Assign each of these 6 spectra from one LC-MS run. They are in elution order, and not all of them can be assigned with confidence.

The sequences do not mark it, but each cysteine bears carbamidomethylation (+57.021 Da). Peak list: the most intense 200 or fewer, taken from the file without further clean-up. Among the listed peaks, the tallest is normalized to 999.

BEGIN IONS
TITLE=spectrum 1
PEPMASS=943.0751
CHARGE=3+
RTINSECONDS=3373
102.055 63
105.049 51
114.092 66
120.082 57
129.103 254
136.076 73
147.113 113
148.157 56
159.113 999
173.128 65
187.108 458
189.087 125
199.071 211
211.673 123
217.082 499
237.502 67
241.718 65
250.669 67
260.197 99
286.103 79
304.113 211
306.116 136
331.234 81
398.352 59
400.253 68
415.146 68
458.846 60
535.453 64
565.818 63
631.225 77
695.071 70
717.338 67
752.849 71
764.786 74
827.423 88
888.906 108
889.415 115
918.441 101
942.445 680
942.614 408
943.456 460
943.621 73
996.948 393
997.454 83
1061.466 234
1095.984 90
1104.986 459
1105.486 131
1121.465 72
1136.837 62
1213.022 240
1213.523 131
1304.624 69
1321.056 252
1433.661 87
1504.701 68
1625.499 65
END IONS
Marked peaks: a2 = 159.11, SE internal = 217.08, y20++ = 1104.99, b2 = 187.11, y18++ = 996.95, y1-H2O = 129.10, y24++ = 1321.06, y22++ = 1213.02, y19++ = 1061.47, SE-H2O internal = 199.07, SES internal = 304.11, y20++ iso1 = 1105.49, y22++ iso1 = 1213.52, SE-CO internal = 189.09, y16++ iso1 = 889.42, y1 = 147.11, y16++ = 888.91, y8 = 918.44, y2 = 260.20, y20-H2O++ = 1095.98, y12 = 1433.66, y18++ iso1 = 997.45, y3 = 331.23, SES-H2O internal = 286.10, y13++ = 752.85, y11 = 1304.62, y13 = 1504.70, y12++ = 717.34, E immonium = 102.06
Call: SVSESESESESGQAEEEKEEAEEALK (0.99)
Explained intensity: 64% | Bonds covered: 13 of 25 | Protein's organism: Homo sapiens | Precursor neutral mass: 2826.203 Da

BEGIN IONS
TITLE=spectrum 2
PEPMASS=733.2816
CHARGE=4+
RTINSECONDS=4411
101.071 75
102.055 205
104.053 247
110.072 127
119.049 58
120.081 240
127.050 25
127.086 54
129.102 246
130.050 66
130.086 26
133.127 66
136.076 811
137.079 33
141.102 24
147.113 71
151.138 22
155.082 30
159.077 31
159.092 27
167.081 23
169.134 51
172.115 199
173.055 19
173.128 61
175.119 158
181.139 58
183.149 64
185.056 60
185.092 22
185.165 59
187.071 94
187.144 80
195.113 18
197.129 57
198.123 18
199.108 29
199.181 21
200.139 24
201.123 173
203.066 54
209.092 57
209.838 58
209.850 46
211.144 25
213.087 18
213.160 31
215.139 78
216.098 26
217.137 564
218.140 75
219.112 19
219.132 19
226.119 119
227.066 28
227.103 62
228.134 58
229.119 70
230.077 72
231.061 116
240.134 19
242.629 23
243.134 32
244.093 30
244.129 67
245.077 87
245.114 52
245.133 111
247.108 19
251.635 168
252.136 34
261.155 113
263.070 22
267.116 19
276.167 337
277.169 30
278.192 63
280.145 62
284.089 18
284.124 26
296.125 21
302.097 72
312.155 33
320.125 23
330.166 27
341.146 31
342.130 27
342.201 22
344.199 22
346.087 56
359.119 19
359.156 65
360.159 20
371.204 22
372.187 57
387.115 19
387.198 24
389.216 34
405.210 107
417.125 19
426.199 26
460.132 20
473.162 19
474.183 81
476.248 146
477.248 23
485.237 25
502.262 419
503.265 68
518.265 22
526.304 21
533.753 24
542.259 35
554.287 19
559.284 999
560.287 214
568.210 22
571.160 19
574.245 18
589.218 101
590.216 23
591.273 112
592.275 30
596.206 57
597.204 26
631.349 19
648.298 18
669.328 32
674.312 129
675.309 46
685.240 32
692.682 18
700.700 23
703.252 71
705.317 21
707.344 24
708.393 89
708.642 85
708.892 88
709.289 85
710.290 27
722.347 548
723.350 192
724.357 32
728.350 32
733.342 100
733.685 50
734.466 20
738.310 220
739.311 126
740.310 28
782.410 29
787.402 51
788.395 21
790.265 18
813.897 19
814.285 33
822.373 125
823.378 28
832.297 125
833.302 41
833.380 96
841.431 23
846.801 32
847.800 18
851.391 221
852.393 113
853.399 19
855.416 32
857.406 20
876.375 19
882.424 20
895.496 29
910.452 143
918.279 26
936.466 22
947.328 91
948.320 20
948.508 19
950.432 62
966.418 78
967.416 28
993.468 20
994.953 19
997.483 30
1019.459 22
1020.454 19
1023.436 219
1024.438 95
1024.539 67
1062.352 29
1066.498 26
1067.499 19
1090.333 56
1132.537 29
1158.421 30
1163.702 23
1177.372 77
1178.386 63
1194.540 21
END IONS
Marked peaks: y5 = 559.28, Y immonium = 136.08, y6 = 722.35, y4 = 502.26, y2 = 276.17, y7 = 851.39, y9 = 1023.44, y5 iso1 = 560.29, E immonium = 102.06, y6 iso1 = 723.35, y4++ = 251.64, y1 = 175.12, b8 = 832.30, b2-H2O = 226.12, DD internal = 231.06, y7 iso1 = 852.39, y3 = 405.21, y7-H2O = 833.38, y9 iso1 = 1024.44, GE internal = 187.07, b9 = 947.33, ED internal = 245.08, b4 = 474.18, y8 = 966.42, DGG internal = 230.08, GED internal = 302.10, y4 iso1 = 503.27, b2 = 244.13, b3 = 359.16, y5++ = 280.15, b2-NH3 = 227.10, NL internal = 228.13, DDD internal = 346.09, GP-CO internal = 127.09, DD-CO internal = 203.07, b8 iso1 = 833.30, y5-NH3 = 542.26, y4++ iso1 = 252.14, Y immonium iso1 = 137.08, b8-H2O = 814.29, y6 iso2 = 724.36, b3-H2O = 341.15, GE-CO internal = 159.08, GP internal = 155.08, GGE internal = 244.09, y2 iso1 = 277.17, b10 = 1062.35, ED-H2O internal = 227.07, y8 iso1 = 967.42, b3-NH3 = 342.13, y7++ = 426.20, GPE internal = 284.12, y4-NH3 = 485.24, NL-CO internal = 200.14, y3-H2O = 387.20, y4-H2O++ = 242.63, y12++ = 705.32, b3 iso1 = 360.16, GEDD internal = 417.13, y7 iso2 = 853.40, DGGE internal = 359.12, DG internal = 173.06, GED-H2O internal = 284.09
Call: KDDDGGEDDDANCNLICGDEYGPETR (0.90)
Explained intensity: 49% | Bonds covered: 16 of 25 | Protein's organism: Homo sapiens | Precursor neutral mass: 2929.097 Da

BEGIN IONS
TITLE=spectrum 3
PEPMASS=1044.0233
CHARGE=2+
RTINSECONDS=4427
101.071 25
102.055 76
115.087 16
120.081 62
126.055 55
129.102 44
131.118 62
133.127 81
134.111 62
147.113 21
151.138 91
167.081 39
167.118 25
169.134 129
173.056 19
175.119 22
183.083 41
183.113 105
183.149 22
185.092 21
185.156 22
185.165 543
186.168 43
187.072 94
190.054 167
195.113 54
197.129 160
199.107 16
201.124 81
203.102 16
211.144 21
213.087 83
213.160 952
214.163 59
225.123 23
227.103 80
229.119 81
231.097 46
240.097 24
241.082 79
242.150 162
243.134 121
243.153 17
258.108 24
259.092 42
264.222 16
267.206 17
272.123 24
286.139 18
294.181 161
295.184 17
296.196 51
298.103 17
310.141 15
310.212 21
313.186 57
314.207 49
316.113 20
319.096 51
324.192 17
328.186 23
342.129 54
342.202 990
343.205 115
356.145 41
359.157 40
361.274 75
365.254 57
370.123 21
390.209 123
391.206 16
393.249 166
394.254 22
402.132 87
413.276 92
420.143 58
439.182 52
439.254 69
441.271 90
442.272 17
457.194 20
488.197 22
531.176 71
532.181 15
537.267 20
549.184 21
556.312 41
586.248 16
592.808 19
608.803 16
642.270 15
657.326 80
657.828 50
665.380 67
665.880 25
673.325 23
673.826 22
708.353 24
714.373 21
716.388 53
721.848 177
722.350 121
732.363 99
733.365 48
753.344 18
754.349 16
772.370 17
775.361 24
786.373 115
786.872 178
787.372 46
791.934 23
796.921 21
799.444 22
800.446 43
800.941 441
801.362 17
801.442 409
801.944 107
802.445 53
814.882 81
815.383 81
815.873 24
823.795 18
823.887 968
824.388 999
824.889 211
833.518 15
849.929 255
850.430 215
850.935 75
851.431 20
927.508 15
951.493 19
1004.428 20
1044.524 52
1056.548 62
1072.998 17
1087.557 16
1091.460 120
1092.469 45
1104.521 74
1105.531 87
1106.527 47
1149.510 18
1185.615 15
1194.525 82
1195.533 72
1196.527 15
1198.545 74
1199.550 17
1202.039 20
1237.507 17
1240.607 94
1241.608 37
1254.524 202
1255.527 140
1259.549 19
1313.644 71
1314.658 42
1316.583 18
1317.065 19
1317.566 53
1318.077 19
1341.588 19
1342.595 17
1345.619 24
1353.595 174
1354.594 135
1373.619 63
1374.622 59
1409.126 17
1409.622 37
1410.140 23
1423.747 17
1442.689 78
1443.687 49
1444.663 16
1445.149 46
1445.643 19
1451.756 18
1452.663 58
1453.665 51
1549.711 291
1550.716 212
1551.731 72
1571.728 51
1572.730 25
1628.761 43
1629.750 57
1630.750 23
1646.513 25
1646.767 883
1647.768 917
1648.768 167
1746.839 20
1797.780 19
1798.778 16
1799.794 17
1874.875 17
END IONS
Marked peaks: y14++ iso1 = 824.39, b3 = 342.20, y14++ = 823.89, b2 = 213.16, y14 iso1 = 1647.77, y14 = 1646.77, a2 = 185.17, y13 = 1549.71, y13 iso1 = 1550.72, y14++ iso2 = 824.89, y10 = 1254.52, y11 = 1353.60, y14 iso2 = 1648.77, VPPV internal = 393.25, VPP internal = 294.18, VP internal = 197.13, y10 iso1 = 1255.53, y11 iso1 = 1354.59, VP-CO internal = 169.13, LE internal = 243.13, y9 = 1091.46, b3 iso1 = 343.21, y2-H2O = 187.07, a4 = 413.28, b4 = 441.27, EV internal = 229.12, y14-H2O++ = 814.88, EV-CO internal = 201.12, y14-H2O++ iso1 = 815.38, EE-H2O internal = 241.08, E immonium = 102.06, y13 iso2 = 1551.73, LEVP internal = 439.25, b2 iso1 = 214.16, y12 = 1452.66, y14-NH3 = 1629.75, PP internal = 195.11, PVV internal = 296.20, y12 iso1 = 1453.67, a3 = 314.21, EE-CO internal = 231.10, y9 iso1 = 1092.47, y14-H2O = 1628.76, a2 iso1 = 186.17, EE internal = 259.09, PPVVY internal = 556.31, PP-CO internal = 167.12, Q immonium = 101.07, QE-H2O internal = 240.10, QE internal = 258.11, y13++ = 775.36, LE-H2O internal = 225.12, y14-NH3 iso1 = 1630.75, VPPV internal iso1 = 394.25, y8 = 1004.43, y3-H2O = 316.11, b3-H2O = 324.19, y16 = 1874.88, b4 iso1 = 442.27, y10-NH3 = 1237.51, VPP internal iso1 = 295.18, b8 = 833.52
Call: VLEVPPVVYSRQEQEEEG (0.90)
Explained intensity: 60% | Bonds covered: 9 of 17 | Protein's organism: Homo sapiens | Precursor neutral mass: 2086.032 Da

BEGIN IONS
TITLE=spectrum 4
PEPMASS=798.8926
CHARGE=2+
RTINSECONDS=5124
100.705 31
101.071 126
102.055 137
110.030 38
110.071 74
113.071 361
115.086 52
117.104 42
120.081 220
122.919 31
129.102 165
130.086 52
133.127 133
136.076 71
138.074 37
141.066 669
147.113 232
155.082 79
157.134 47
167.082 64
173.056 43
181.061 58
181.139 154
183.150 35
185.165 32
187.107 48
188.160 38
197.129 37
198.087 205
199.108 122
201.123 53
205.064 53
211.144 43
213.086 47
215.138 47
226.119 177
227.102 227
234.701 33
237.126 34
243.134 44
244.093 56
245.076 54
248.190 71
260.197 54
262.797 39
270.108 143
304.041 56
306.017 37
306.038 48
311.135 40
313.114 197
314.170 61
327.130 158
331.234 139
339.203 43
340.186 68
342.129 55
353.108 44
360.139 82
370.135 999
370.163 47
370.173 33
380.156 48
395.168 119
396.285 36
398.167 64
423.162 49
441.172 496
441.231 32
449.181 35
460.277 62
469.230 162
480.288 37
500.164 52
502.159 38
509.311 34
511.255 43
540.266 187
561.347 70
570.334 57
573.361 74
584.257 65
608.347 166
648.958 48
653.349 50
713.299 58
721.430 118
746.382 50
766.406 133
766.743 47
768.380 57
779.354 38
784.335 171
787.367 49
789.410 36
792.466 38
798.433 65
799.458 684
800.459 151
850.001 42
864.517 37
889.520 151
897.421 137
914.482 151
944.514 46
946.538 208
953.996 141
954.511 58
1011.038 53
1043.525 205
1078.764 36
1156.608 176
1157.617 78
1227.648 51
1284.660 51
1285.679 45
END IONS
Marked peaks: b4 = 370.14, b1 = 141.07, b5 = 441.17, a1 = 113.07, y1 = 147.11, b2 = 198.09, y9 = 1043.53, b3 = 313.11, PELEA internal = 540.27, y10 = 1156.61, y1-H2O = 129.10, PELE internal = 469.23, y8 = 914.48, y3 = 331.23, E immonium = 102.06, y10 iso1 = 1157.62, y5 = 573.36, PEL internal = 340.19, y4 = 460.28, AIE internal = 314.17, DGA internal = 244.09, EDP internal = 342.13, y2 = 260.20, y1-NH3 = 130.09, y12 = 1284.66, y11 = 1227.65, PELEAI internal = 653.35, b5-H2O = 423.16
Call: (+43.01)-PGDGAIEDPELEAIK (0.99)
Explained intensity: 43% | Bonds covered: 12 of 14 | Protein's organism: Homo sapiens | Precursor neutral mass: 1595.771 Da

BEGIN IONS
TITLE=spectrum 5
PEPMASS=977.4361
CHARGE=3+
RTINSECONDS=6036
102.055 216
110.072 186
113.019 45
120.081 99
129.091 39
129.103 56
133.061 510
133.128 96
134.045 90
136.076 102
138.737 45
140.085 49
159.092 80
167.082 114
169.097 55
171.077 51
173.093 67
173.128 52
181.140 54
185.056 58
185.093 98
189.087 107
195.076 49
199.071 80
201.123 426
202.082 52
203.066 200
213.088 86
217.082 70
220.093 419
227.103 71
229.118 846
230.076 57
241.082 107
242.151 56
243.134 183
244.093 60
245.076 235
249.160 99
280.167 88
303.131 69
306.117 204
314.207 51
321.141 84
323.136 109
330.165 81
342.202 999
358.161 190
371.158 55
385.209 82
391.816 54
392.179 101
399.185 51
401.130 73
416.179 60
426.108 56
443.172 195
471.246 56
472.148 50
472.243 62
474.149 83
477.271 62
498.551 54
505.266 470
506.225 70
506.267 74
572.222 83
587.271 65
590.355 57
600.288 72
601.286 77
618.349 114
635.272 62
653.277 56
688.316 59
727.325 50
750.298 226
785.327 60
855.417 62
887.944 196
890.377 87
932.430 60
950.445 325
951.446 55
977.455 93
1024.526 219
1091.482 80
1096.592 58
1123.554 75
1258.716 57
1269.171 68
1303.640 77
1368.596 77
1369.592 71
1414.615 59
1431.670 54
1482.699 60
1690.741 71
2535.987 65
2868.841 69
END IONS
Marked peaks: b3 = 342.20, b2 = 229.12, y1 = 133.06, b4 = 505.27, a2 = 201.12, y2 = 220.09, y10 = 950.45, DE internal = 245.08, E immonium = 102.06, y2-NH3 = 203.07, IE internal = 243.13, PS-H2O internal = 167.08, b5 = 618.35, TS internal = 189.09, Y immonium = 136.08, y4 = 392.18, PS internal = 185.09, DP internal = 213.09, y3 = 321.14, NDED internal = 474.15, PSLS internal = 385.21, SIE internal = 330.17, ES-H2O internal = 199.07, b9 = 1091.48, PSSSIE internal = 601.29, b4 iso1 = 506.27, YIND internal = 506.23, ES internal = 217.08, y3-H2O = 303.13, AT internal = 173.09, PSSSI internal = 472.24, a4 = 477.27, y10-H2O = 932.43, a5 = 590.36, ND internal = 230.08, y7 = 653.28, y10 iso1 = 951.45, y2-H2O = 202.08, a3 = 314.21, TS-H2O internal = 171.08
Call: DLIYINDEDPSSSIESSDPSLSSSATSN (0.90)
Explained intensity: 59% | Bonds covered: 11 of 27 | Protein's organism: Homo sapiens | Precursor neutral mass: 2929.286 Da

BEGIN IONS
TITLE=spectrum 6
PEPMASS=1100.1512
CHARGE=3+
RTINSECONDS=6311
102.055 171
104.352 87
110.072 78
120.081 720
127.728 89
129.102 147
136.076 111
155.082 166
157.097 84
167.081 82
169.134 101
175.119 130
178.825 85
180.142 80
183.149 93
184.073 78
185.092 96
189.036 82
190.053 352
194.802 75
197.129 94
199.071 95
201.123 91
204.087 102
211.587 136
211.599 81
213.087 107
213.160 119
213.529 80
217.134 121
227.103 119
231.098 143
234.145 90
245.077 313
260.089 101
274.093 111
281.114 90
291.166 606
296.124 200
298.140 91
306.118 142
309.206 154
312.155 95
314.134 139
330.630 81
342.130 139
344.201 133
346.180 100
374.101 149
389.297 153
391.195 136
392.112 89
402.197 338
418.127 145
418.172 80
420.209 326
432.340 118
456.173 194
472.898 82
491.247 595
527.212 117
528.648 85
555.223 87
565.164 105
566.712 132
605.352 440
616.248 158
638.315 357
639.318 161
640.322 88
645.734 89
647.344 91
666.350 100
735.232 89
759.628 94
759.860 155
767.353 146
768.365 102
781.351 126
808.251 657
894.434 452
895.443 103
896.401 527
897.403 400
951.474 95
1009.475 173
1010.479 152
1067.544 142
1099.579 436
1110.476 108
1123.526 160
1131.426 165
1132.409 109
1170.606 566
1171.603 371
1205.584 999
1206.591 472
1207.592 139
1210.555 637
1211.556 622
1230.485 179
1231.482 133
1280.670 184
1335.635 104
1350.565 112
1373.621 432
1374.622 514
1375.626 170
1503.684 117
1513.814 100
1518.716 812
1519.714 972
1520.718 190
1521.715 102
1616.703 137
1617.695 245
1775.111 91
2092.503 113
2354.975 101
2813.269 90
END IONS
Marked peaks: F immonium = 120.08, y11 = 1210.56, y11 iso1 = 1211.56, y3 = 291.17, y5 = 491.25, y8 = 896.40, y12 iso1 = 1374.62, y12 = 1373.62, y8 iso1 = 897.40, y6 = 638.32, y4-H2O = 402.20, y4 = 420.21, y14 iso1 = 1617.70, y9 = 1009.48, E immonium = 102.06, y12 iso2 = 1375.63, y6 iso1 = 639.32, y10 = 1123.53, y9 iso1 = 1010.48, y1-H2O = 129.10, y7 = 767.35, y14 = 1616.70, Y immonium = 136.08, y2 = 234.15, y6 iso2 = 640.32, H immonium = 110.07
Call: RQHPPADSSVTMEDMNEYSNIEEFAEGSK (0.80); alternatively QRHPPADSSVTMEDMNEYSNIEEFAEGSK (0.10)
These differ by one swap of neighbours.
Precursor neutral mass: 3297.432 Da

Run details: The sample was taken from Homo sapiens. SILAC-labelled resting and IL-2-stimulated (5 min) T lymphocytes were mixed, nuclei isolated, proteins digested, phosphopeptides enriched with TiO2 beads and fractionated; LC-MS/MS on a Q Exactive. The sample: material: T lymphocyte nuclei; extract: TiO2 phosphopeptide enrichment; silac mix: resting vs IL-2 stimulated 5 min. Frag. method: HCD.